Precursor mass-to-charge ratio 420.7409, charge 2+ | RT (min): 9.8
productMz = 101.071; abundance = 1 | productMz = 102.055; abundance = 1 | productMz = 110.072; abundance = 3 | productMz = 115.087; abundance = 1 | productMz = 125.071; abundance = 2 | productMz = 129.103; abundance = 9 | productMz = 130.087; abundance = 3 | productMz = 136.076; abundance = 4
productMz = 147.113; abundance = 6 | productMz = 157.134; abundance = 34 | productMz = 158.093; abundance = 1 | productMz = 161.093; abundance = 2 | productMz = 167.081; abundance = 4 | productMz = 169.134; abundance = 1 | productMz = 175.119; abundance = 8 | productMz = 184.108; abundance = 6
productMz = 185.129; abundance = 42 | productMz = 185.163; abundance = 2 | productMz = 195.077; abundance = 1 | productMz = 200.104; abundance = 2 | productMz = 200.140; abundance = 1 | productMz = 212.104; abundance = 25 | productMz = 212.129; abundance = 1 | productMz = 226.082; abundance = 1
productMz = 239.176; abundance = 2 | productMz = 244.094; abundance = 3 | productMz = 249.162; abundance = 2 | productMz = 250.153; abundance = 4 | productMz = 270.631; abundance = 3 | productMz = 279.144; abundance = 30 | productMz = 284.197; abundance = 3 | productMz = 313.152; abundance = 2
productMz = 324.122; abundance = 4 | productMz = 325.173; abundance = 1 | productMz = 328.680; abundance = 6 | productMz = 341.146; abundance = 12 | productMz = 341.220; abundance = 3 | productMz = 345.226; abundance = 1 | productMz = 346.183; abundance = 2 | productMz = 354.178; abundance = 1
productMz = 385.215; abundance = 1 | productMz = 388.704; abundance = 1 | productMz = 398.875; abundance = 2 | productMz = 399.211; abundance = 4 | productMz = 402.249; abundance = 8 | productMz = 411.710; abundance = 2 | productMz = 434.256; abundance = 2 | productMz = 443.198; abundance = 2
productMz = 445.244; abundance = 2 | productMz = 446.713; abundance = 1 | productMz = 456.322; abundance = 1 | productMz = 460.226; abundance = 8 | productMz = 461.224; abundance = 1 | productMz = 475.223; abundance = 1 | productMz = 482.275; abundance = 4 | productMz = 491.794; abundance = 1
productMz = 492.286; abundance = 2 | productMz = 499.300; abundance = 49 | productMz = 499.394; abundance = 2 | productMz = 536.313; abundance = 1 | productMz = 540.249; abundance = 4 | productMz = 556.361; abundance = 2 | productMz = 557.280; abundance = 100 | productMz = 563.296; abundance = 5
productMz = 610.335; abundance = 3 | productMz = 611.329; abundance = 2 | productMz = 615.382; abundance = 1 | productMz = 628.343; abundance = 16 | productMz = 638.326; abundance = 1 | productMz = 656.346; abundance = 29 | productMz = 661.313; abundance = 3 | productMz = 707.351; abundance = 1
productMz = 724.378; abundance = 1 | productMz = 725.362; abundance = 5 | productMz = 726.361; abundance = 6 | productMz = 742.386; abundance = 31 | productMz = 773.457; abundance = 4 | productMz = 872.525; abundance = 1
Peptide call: AIVPNNGR [very strong, 99%]
Calculated monoisotopic mass: 839.4613 Da; Error: +7.0 ppm; Cleavages seen: 5 of 7; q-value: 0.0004; Protein: Uncharacterized protein (MMP0991, Q6LYK0); Residues: 119-126; Species: Methanococcus maripaludis
Annotation:
557.280 → y5
185.129 → b2
157.134 → a2
279.144 → y5(2+)
656.346 → y6
212.104 → int. PN
175.119 → y1
460.226 → y4
328.680 → y6(2+)
184.108 → int. PN-CO
540.249 → y5-NH3
284.197 → b3
270.631 → y5-NH3(2+)
346.183 → y3
443.198 → y4-NH3
158.093 → y1-NH3

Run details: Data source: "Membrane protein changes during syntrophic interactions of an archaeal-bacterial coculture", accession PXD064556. The study covers Nitratidesulfovibrio vulgaris str. Hildenborough and Methanococcus maripaludis S2. Recorded for this sample: treatment: monoculture; material: whole cells; medium: CCMA medium, anaerobic, 37 °C; time: stationary phase. The peptides come from proteins digested with trypsin. The instrument was Orbitrap Exploris 480, and the fragmentation method was HCD.